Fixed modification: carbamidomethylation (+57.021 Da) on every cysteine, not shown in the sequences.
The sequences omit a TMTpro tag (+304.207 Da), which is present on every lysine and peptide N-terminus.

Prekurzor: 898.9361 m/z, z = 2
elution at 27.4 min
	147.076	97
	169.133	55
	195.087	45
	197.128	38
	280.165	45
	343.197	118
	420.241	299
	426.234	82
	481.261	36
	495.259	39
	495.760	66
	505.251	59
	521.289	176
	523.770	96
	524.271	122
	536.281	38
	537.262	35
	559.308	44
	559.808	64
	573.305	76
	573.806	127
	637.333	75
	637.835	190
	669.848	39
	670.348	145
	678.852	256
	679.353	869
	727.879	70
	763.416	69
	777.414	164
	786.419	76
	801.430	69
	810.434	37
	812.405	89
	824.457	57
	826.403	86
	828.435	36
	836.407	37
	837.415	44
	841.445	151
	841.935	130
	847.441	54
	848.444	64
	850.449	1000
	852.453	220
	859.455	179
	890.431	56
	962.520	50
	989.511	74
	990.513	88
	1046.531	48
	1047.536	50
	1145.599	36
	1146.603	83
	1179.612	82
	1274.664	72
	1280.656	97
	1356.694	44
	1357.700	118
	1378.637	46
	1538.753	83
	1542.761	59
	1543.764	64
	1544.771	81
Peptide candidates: {"DTPPHHGVQT(ph)PVQ": "confident"}
Elemental formula: C69[13C]7H119N20[15N]2O26P
Share of listed intensity explained: 29%
Bonds covered: 9 of 12
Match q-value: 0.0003
Species: Homo sapiens
Fragment annotation:
* 147.076 = y1
* 343.197 = y3
* 420.241 = b1
* 426.234 = y4-H3PO4
* 495.259 = b6(2+)
* 521.289 = b2
* 523.770 = b7(2+)
* 524.271 = b7(2+)+i
* 573.305 = b8(2+)
* 637.333 = b9(2+)
* 678.852 = b10-H3PO4(2+)
* 824.457 = a5
* 847.441 = y8-H3PO4
* 852.453 = b5
* 989.511 = b6
* 990.513 = b6+i
* 1046.531 = b7
* 1047.536 = b7+i
* 1145.599 = b8
* 1356.694 = b10-H3PO4

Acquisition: The sample analysed here came from Homo sapiens. Conditions of this sample: run type: fraction series; extract: Fe-NTA phosphopeptide enrichment; fraction: 7. Cleaved with trypsin. MS instrument: Orbitrap Ascend | fragmentation: HCD.